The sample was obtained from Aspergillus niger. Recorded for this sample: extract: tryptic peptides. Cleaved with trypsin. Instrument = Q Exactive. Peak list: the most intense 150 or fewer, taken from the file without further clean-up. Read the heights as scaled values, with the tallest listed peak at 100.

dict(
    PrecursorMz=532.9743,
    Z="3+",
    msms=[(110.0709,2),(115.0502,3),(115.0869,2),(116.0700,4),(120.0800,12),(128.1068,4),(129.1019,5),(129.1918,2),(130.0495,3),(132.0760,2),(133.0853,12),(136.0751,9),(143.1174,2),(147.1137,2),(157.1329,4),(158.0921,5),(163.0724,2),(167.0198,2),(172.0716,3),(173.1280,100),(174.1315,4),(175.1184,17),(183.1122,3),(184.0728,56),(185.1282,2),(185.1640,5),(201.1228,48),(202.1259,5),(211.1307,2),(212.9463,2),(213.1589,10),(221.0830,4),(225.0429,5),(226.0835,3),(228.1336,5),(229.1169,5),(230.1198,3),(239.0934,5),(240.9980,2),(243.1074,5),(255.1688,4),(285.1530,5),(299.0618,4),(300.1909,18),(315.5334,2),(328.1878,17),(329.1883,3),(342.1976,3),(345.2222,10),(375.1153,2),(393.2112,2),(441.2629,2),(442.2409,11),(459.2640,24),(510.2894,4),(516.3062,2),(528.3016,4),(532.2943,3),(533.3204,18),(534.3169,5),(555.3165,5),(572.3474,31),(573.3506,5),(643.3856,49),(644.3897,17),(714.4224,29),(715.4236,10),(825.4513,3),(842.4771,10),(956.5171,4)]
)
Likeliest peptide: SLVLDLNQAAINGIR
Estimated probability: 99%
Modifications: none; Chemical formula: C69H121N21O22; Calculated mass: 1595.8995 Da; Share of listed intensity explained: 71%; Cleavages seen: 11 of 14; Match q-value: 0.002; Order not fixed by the main ion series: S1-L2, L4-D5, G13-I14
Interpreted peaks:
175.1184	y1
345.2222	y3
459.2640	y4
572.3474	y5
643.3856	y6
714.4224	y7
842.4771	y8
956.5171	y9
201.1228	b2
300.1909	b3
528.3016	b5
158.0921	y1-NH3
442.2409	y4-NH3
555.3165	y5-NH3
825.4513	y8-NH3
183.1122	b2-H2O
510.2894	b5-H2O
173.1280	a2
157.1329	internal AI-CO
172.0716	internal NG
185.1282	internal AI
185.1640	internal LV-CO
213.1589	internal LV
228.1336	internal LN
229.1169	internal LD
243.1074	internal NQ
285.1530	internal ING
328.1878	internal VLD
174.1315	a2 isotope
202.1259	b2 isotope
329.1883	internal VLD isotope
573.3506	y5 isotope
644.3897	y6 isotope
715.4236	y7 isotope